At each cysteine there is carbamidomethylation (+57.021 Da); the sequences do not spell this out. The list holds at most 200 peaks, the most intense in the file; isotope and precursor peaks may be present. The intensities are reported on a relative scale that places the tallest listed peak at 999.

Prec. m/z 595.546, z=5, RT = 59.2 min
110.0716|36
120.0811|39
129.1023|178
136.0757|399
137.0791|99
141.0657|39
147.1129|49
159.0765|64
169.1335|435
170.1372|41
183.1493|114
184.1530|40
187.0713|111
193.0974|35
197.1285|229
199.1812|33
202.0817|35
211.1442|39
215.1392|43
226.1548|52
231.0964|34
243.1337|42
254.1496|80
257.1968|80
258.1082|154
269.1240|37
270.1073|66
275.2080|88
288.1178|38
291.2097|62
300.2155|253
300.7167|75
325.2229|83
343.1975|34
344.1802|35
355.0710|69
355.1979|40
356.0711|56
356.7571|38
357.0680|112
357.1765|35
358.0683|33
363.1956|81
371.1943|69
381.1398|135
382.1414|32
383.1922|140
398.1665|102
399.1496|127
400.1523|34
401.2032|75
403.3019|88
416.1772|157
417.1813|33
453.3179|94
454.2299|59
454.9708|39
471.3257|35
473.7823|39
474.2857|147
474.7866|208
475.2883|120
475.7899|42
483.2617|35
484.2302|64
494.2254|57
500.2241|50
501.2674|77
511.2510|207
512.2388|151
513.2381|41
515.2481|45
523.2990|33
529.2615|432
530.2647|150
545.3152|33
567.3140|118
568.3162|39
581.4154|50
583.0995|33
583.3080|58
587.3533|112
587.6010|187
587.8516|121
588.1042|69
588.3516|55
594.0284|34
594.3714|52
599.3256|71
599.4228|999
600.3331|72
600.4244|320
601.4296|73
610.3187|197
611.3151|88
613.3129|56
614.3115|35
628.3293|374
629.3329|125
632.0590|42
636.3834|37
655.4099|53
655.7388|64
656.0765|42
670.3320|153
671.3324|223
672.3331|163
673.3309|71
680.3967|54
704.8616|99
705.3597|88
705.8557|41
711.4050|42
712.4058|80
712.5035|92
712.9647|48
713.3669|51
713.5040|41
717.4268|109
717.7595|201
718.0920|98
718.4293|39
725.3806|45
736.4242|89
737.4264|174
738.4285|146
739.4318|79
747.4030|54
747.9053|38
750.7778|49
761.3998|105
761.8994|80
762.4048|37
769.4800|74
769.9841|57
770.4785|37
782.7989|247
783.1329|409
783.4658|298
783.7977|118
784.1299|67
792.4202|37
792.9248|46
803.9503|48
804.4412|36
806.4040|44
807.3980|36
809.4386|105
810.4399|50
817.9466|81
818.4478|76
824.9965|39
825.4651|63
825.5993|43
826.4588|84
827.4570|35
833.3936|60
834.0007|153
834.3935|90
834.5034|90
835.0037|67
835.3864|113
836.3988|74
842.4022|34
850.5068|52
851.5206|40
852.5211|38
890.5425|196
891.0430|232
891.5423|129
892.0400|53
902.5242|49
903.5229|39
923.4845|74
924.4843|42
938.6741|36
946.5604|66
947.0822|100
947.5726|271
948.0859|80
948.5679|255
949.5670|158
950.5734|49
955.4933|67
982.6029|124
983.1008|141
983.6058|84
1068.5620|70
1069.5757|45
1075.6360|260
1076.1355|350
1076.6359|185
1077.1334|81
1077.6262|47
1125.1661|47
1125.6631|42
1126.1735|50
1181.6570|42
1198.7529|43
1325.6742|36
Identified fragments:
129.1023 → y1-H2O
147.1129 → y1
254.1496 → internal-PVG
257.1968 → y2-H2O
258.1082 → internal-GEA
269.1240 → b3-H2O
270.1073 → b3-NH3
275.2080 → y2
288.1178 → internal-GTE
300.2155 → y5^2
300.7167 → y5^2 iso1
325.2229 → internal-PVK
344.1802 → internal-TEI
356.7571 → y6^2
357.1765 → internal-LEN
371.1943 → internal-GEAL
383.1922 → internal-PVGE
398.1665 → b4-H2O
399.1496 → b4-NH3
400.1523 → b4-NH3 iso1
401.2032 → internal-GTEI
403.3019 → y3
416.1772 → b4
417.1813 → b4 iso1
453.3179 → internal-PVKK
454.2299 → internal-LENP
501.2674 → a5
511.2510 → b5-H2O
512.2388 → b5-NH3
513.2381 → b5-NH3 iso1
529.2615 → b5
530.2647 → b5 iso1
567.3140 → internal-PVGEAL
568.3162 → internal-PVGEAL iso1
599.3256 → internal-PKMEL
599.4228 → y5
600.3331 → a6
600.4244 → y5 iso1
601.4296 → y5 iso2
610.3187 → b6-H2O
628.3293 → b6
629.3329 → b6 iso1
655.4099 → y17^3
655.7388 → y17^3 iso1
656.0765 → y17^3 iso2
712.4058 → internal-PKMELL
712.5035 → y6
713.5040 → y6 iso1
717.4268 → y19^3
717.7595 → y19^3 iso1
718.0920 → y19^3 iso2
718.4293 → y19^3 iso3
725.3806 → b7
769.4800 → y13^2
769.9841 → y13^2 iso1
782.7989 → y21^3
783.1329 → y21^3 iso1
783.4658 → y21^3 iso2
783.7977 → y21^3 iso3
824.9965 → y14-H2O^2
825.5993 → y7
834.0007 → y14^2
834.5034 → y14^2 iso1
835.0037 → y14^2 iso2
890.5425 → y15^2
891.0430 → y15^2 iso1
891.5423 → y15^2 iso2
892.0400 → y15^2 iso3
938.6741 → y8
947.0822 → y16^2
982.6029 → y17^2
983.1008 → y17^2 iso1
983.6058 → y17^2 iso2
1075.6360 → y19^2
1076.1355 → y19^2 iso1
1076.6359 → y19^2 iso2
1077.1334 → y19^2 iso3
1125.1661 → y20^2
1125.6631 → y20^2 iso1
1126.1735 → y20^2 iso2
1198.7529 → y10
Candidate peptides:
* QGTEIVPVGEALLENPKMELLIPVKKK | secure, 99%
Mods: none
Calculated mass: 2972.6984 Da
Explained intensity: 53%
Cleavages seen: 18 of 26

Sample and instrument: Source organism: Homo sapiens. Cleaved with trypsin. MS/MS fragmentation: HCD.